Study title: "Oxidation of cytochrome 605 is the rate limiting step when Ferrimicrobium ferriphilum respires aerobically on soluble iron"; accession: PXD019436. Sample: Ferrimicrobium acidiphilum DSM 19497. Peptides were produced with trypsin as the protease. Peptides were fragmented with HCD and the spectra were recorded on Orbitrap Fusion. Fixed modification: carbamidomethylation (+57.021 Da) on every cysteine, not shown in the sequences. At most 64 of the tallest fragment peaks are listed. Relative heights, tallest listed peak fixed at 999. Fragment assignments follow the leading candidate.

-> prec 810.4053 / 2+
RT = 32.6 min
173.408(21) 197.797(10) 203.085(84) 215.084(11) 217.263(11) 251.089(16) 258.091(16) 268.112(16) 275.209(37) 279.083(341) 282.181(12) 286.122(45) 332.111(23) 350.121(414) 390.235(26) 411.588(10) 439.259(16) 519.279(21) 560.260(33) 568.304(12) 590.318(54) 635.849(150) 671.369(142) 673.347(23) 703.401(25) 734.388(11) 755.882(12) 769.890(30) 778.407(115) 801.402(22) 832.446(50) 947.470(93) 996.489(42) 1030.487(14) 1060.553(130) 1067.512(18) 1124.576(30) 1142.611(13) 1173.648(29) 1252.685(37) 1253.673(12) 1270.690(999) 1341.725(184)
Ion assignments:
- 275.21: y2 +KK
- 390.24: y3 +D
- 519.28: y4 +E
- 590.32: y5 +A
- 703.40: y6 +I
- 832.45: y7 +E
- 947.47: y8 +D
- 1060.55: y9 +L
- 1173.65: y10 +I
- 1270.69: y11 +P
- 635.85: y11(2+)
- 1341.73: y12 +A
- 671.37: y12(2+)
- 279.08: b2 +M(+15.99)M
- 350.12: b3 +A
- 560.26: b5 +PI
- 673.35: b6 +L
- 1030.49: b9 +DEI
- 1252.69: y11-18
- 1253.67: y11-17
- 215.08: b2-64
- 286.12: b3-64
- 332.11: b3-18
- 251.09: a2
- 778.41: prec-64(2+)
- 801.40: prec-18(2+)
- 203.09: internal MA
- 282.18: internal API
- 439.26: internal PILD
Sequence: M(+15.99)MAPILDEIAEDKK
Match confidence: leaning, 80%
Other possibilities: MM(+15.99)APILDEIAEDKK - doubtful, 20%